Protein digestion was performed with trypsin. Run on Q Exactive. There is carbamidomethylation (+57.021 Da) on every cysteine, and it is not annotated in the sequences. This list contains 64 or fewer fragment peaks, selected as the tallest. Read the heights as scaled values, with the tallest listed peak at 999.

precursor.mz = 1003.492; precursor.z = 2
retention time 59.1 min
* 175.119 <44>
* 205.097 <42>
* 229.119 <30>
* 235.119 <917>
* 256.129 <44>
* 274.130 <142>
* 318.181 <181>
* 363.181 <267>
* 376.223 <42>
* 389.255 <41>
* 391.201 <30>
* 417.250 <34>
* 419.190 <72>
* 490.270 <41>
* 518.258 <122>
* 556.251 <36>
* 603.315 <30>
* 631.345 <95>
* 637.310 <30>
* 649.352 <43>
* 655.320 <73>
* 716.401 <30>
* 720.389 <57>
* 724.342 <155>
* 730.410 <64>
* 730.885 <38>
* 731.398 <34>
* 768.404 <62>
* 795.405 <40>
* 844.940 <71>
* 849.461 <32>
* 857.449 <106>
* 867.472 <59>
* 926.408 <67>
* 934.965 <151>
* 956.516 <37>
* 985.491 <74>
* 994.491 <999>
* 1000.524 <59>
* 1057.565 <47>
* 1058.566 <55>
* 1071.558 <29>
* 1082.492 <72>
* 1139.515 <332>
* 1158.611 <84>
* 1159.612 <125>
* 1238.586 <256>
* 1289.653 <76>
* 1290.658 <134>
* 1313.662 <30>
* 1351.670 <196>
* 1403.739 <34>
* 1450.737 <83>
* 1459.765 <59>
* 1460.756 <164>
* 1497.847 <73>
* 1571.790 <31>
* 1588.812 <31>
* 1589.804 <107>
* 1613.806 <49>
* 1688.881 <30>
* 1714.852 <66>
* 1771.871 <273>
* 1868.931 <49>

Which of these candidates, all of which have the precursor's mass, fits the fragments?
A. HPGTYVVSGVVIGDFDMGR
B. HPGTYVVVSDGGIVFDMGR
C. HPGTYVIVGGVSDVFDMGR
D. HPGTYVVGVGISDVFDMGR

The answer is HPGTYVIVGGVSDVFDMGR, option C.

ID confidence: 99%
Peak annotations: 994.491 -> prec-H2O++, 235.119 -> b2, 1139.515 -> y11, 1771.871 -> y17, 363.181 -> y3, 1238.586 -> y12, 1351.670 -> y13, 724.342 -> y6, 934.965 -> y18++, 274.130 -> b3-H2O, 518.258 -> PGTYV internal, 631.345 -> PGTYVI internal, 1450.737 -> y14, 655.320 -> b6, 1082.492 -> y10, 419.190 -> PGTY internal, 926.408 -> y8, 1714.852 -> y16, 768.404 -> b7, 867.472 -> b8, 1613.806 -> y15, 1868.931 -> y18, 175.119 -> y1, 256.129 -> PGT internal, 556.251 -> b5, 849.461 -> b8-H2O, 637.310 -> b6-H2O
Probably co-isolated: FGIVEGLMTTVHATTATQK [z=2] - 205.097 -> b2, 318.181 -> b3, 376.223 -> y3, 417.250 -> b4, 603.315 -> b6, 649.352 -> y6, 716.401 -> b7, 720.389 -> y7, 857.449 -> y8, 956.516 -> y9, 1057.565 -> y10, 1158.611 -> y11, 1289.653 -> y12, 1459.765 -> y14, 1588.812 -> y15